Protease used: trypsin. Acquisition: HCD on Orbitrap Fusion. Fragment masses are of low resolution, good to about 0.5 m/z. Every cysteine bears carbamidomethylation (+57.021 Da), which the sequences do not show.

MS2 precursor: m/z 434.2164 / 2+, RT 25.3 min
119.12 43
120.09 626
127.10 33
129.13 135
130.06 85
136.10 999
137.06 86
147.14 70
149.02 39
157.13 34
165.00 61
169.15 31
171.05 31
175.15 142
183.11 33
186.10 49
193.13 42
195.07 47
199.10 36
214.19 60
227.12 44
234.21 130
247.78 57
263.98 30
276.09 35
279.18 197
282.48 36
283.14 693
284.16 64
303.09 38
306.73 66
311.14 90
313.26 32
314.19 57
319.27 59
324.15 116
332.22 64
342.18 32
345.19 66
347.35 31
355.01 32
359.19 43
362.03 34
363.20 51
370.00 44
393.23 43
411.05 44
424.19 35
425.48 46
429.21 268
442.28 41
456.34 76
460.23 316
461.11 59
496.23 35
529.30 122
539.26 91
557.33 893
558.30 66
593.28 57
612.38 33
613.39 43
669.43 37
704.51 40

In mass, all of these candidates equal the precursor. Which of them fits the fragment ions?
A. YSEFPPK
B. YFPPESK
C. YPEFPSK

Choose B, YFPPESK. The counts of b and y ions that match are 2 for A, 8 for B and 3 for C.

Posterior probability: 99%
Ion assignments:
147.14 → y1
234.21 → y2
363.20 → y3
460.23 → y4
557.33 → y5
279.18 → y5(2+)
311.14 → b2
129.13 → y1-18
345.19 → y3-18
442.28 → y4-18
539.26 → y5-18
283.14 → a2
120.09 → immonium F
461.11 → y4 M+1
558.30 → y5 M+1